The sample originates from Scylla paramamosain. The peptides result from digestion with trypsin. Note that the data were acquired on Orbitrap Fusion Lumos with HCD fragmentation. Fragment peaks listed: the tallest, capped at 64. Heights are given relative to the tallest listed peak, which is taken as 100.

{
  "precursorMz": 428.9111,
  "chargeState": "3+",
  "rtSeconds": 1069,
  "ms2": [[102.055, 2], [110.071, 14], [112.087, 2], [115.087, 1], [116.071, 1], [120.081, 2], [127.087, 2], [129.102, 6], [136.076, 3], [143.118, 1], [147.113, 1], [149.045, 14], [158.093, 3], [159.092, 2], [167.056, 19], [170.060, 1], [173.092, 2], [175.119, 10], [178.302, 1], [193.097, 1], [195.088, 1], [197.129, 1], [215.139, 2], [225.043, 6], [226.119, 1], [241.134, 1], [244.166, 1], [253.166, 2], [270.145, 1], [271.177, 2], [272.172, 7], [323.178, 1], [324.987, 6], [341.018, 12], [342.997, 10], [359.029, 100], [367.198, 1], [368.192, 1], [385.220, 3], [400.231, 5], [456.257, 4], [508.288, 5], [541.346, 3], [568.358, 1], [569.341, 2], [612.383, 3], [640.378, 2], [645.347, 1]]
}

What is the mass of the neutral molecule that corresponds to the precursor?
That works out to 1283.711 Da: (m/z − 1.00728) × 3.

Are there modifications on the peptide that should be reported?
None.

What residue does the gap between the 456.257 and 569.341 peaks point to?
They sit 113.084 apart, and that matches leucine or isoleucine (L/I) (residue mass 113.084).

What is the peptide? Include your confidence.
IRDAIAHGYIR
Match probability: 99%

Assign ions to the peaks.
imm(H) at 110.071 | imm(R-NH3) at 112.087 | b2-NH3²⁺ at 127.087 | imm(Y) at 136.076 | y1-NH3 at 158.093 | y1 at 175.119 | b2-NH3 at 253.166 | y2-NH3 at 271.177 | y5²⁺ at 323.178 | b3-NH3 at 368.192 | b3 at 385.220 | b4 at 456.257 | y4 at 508.288 | a5 at 541.346 | b5 at 569.341 | a6 at 612.383 | b6 at 640.378 | y5 at 645.347

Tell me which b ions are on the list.
b3, b4, b5 and b6.

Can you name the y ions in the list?
y1, y4 and y5.

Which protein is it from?
Tyrosinase copper-binding domain-containing protein (O3P69_015327, A0AAW0T520), residues 313 to 323.